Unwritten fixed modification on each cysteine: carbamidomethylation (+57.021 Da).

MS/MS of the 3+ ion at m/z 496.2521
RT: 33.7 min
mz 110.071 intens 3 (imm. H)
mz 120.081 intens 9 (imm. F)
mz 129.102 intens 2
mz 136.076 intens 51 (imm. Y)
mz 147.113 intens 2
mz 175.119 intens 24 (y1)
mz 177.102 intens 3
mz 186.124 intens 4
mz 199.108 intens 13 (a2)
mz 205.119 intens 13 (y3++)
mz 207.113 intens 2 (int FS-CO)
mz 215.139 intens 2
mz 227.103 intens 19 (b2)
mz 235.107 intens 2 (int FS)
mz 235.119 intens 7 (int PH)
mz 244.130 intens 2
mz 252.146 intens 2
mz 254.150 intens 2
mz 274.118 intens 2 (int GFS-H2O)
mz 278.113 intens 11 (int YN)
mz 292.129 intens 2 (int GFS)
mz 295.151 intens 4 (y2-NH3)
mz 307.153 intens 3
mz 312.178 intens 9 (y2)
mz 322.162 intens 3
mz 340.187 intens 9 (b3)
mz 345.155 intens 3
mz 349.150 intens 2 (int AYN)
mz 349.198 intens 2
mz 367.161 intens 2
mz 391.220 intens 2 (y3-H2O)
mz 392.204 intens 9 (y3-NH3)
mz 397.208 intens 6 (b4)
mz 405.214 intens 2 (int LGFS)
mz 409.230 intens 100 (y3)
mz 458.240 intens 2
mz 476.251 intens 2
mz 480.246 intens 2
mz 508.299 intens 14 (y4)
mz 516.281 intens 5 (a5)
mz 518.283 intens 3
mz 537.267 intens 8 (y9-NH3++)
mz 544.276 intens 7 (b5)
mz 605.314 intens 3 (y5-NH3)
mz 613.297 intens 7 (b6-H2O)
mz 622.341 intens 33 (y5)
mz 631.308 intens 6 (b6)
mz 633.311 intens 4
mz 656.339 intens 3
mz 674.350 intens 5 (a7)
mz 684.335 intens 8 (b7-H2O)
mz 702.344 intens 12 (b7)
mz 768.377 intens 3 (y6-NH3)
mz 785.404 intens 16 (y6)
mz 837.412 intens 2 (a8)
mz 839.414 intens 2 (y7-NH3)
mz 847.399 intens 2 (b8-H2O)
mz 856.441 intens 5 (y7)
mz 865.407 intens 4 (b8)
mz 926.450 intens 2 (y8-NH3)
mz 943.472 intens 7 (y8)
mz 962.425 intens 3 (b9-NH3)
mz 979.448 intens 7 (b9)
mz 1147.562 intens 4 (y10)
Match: PELGFSAYNVPHR
Confidence: 0.99
Chemical formula: C68H99N19O19
Calculated mass: 1485.7365 Da
Explained intensity: 91%
Observed mass: 1485.734 Da

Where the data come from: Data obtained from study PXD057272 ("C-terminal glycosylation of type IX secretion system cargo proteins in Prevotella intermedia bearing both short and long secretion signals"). Source organism: Prevotella intermedia ATCC 25611 = DSM 20706. Sample details: strain: ATCC 25611; medium: brain-heart infusion and tryptic soy broth with hemin, vitamin K and cysteine; time: 24 h growth. The proteins underwent trypsin digestion. Acquisition instrument: Orbitrap Fusion Lumos.